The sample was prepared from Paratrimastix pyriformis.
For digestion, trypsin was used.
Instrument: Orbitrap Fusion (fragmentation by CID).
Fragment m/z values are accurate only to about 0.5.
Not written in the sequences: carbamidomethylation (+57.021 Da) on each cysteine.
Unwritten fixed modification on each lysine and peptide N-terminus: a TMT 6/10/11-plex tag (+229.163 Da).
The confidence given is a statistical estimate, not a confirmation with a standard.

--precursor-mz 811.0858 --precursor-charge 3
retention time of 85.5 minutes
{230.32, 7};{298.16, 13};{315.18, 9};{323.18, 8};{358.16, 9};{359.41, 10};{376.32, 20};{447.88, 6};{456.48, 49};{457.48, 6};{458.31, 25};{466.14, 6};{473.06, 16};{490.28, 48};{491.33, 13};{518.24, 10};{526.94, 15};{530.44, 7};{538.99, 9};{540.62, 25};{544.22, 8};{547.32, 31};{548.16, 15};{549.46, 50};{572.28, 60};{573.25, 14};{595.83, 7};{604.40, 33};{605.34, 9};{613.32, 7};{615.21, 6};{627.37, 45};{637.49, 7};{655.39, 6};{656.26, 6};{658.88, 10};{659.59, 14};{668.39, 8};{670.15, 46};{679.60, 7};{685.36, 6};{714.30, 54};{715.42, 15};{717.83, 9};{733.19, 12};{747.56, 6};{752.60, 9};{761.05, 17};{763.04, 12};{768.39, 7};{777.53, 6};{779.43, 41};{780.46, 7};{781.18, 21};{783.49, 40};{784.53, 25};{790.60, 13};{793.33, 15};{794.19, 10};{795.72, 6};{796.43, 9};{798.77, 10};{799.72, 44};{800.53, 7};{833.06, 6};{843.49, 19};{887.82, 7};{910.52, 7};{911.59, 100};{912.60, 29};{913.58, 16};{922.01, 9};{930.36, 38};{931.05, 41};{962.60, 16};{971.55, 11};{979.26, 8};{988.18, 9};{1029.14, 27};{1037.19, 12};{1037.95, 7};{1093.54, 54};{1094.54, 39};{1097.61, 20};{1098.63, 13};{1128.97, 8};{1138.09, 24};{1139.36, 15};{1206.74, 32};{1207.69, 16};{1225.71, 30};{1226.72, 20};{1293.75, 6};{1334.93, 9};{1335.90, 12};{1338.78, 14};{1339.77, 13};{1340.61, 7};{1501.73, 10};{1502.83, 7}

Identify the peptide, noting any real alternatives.
EVNPNQWQIYSESHNK (almost certain, 99%)

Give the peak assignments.
ion	m/z
y1	376.32
b6 2+	456.48
b2	458.31
y2	490.28
y2 13C	491.33
y7 2+	547.32
b7 2+	549.46
b3	572.28
b3 13C	573.25
b8 2+	613.32
y3	627.37
y14 3+ or y9-H2O 2+	658.88
b9 2+	670.15
y4	714.30
y4 13C	715.42
y10 2+	761.05
b5	783.49
b5 13C	784.53
y5	843.49
b6	911.59
b6 13C	912.60
y6 or y13 2+	930.36
b14-H2O 2+	962.60
b14 2+	971.55
y15 2+	1037.19
y7	1093.54
y7 13C	1094.54
b7	1097.61
b7 13C	1098.63
y8	1206.74
y8 13C	1207.69
b8	1225.71
b8 13C	1226.72
b9	1338.78
b9 13C	1339.77
b10	1501.73
b10 13C	1502.83